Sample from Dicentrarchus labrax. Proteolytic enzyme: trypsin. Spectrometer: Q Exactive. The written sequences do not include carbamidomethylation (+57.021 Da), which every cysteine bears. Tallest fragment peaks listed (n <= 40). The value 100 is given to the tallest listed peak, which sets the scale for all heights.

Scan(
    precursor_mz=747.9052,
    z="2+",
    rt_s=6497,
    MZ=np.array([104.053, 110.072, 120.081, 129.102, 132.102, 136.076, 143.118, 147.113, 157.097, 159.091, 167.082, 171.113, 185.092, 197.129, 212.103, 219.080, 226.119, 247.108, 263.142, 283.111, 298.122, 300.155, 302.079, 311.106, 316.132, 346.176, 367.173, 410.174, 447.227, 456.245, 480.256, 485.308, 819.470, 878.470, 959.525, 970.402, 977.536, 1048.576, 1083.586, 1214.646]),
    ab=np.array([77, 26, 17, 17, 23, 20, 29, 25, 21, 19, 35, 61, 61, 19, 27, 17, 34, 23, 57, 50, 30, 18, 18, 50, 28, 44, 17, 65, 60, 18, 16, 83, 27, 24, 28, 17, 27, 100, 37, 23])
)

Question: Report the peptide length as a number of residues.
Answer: Length: 15 residues.

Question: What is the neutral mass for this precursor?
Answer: By the relation M = (m/z − 1.00728) × 2, M is 1493.796 Da.

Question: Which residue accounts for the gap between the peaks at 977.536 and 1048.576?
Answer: Observed difference: 71.040. Matching residue: alanine (A). Residue mass: 71.037.

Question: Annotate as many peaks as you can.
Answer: 132.102 (y1 +I), 263.142 (y2 +M), 447.227 (y4 +PS), 171.113 (b2 +VA), 456.245 (b5 +GDL), 819.470 (b8 +ILH), 977.536 (b10 +SA), 1048.576 (b11 +A), 959.525 (b10-H2O), 1214.646 (b13-H2O), 143.118 (a2), 157.097 (internal-PS-CO), 167.082 (internal-PS-H2O), 185.092 (internal-PS), 219.080 (internal-SM), 298.122 (internal-PSM-H2O), 316.132 (internal-PSM), 367.173 (internal-HSAA), 104.053 (imm M), 110.072 (imm H)

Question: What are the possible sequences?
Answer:
1) VAGDLILHSAAPSMI - almost certain

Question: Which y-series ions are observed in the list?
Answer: y1, y2 and y4.

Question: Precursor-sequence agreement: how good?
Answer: theoretical_mz=747.9029; error=+3.1 ppm.

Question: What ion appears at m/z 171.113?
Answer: The ion b2 accounts for m/z 171.113: the first 2 residues (VA), charge 1+.

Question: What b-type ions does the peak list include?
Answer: b2, b5, b8, b10 and b11.